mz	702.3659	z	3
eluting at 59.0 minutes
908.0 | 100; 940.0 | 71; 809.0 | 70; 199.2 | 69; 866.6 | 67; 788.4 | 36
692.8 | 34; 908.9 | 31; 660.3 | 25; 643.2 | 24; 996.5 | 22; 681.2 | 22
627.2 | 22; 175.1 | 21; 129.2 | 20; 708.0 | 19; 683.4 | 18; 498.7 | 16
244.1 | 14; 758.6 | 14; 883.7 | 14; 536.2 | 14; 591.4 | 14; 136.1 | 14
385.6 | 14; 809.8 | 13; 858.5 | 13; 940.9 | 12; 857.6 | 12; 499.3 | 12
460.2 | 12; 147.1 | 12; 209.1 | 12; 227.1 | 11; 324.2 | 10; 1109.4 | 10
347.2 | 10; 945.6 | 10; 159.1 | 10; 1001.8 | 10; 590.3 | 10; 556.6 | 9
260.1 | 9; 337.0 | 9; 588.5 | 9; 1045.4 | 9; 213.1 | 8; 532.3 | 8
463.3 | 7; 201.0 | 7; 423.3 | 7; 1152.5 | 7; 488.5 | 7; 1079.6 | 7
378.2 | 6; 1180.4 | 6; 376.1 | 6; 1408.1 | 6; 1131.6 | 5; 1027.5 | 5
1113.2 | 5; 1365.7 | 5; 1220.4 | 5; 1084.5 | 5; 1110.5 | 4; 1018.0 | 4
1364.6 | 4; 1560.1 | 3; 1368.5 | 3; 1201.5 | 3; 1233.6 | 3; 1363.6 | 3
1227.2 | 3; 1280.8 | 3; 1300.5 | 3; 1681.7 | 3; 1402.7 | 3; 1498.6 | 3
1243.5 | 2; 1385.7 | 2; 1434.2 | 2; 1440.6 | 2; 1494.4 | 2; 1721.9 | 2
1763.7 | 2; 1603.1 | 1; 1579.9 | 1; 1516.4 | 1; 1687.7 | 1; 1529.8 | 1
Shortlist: {"LLM[Oxidation]DTTFRDAHQSLLATR": "near certain"}
Modifications: oxidation on M3
Monoisotopic mass: 2104.0735 Da
Mass error: +1.1 ppm
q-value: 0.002
Observed mass: 2104.076 Da
Fragment assignments:
mz,ion
175.1,y1+
347.2,y3+
460.2,y4+
660.3,y6+
788.4,y7+
463.3,y8++
498.7,y9++
556.6,y10++
423.3,y11+++
708.0,y12++
758.6,y13++
809.0,y14++
866.6,y15++
940.0,y16++
627.2,y16+++
227.1,b2+
590.3,b5+
1109.4,b9+
1180.4,b10+
643.2,y6-NH3+
1498.6,y13-NH3+
209.1,b2-H2O+
1300.5,b11-NH3+
199.2,a2+
996.5,y9+ or y17++
1110.5,b9+ isotope

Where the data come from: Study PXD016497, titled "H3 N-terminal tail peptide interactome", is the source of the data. In terms of species, the sample is from Xenopus laevis. The sample: material: egg extract; extract: biotinylated H3.3 N-terminal tail peptide pull-down, streptavidin beads. Digestion was done with trypsin. Measured on Orbitrap Fusion (HCD). Fragment m/z values are accurate only to about 0.5.